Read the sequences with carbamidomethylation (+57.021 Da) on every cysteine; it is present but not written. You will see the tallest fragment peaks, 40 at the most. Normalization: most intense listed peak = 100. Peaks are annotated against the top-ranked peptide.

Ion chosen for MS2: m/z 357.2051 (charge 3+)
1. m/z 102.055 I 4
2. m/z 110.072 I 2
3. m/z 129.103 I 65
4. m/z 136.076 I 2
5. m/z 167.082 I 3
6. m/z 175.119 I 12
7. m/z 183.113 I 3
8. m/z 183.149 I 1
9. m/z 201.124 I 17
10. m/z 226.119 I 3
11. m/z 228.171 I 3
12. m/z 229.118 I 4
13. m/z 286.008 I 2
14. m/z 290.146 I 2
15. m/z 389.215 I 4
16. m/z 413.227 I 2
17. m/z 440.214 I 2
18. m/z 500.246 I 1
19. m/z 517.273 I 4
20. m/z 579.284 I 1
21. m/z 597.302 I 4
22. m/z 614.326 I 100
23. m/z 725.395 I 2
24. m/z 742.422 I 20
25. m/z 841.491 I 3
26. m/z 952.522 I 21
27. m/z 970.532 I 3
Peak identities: 614.326: y5 | 952.522: y8-H2O | 742.422: y6 | 201.124: a2 | 175.119: y1 | 229.118: b2 | 517.273: y4 | 102.055: immonium E | 597.302: y5-NH3 | 389.215: y3 | 228.171: VK internal | 226.119: PQ internal | 970.532: y8 | 841.491: y7 | 725.395: y6-NH3 | 290.146: y2 | 440.214: PQVD internal | 500.246: y4-NH3
Candidate: VEVKPQVDR
Conf.: 99%
Mods: none
Elemental formula: C46H80N14O15
Error: +0.7 ppm
Intensity explained: 72%
Backbone bonds with an ion: 8 of 8
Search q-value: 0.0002
Protein match: Adenosylhomocysteinase (Tb11.01.1350, Q383X0)
Position in protein: 318-326
Taxon: Trypanosoma brucei
Observed mass: 1068.593 Da
Order not fixed by the main ion series: none

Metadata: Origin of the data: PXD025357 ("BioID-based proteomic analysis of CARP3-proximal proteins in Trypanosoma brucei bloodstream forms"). Species of origin: Trypanosoma brucei. Experimental condition: material: cells; time: bloodstream form. Digestion was done with trypsin. Acquisition instrument: Q Exactive. These are deconvoluted peaks, so an ion of higher charge, the precursor included, can appear at its 1+ m/z.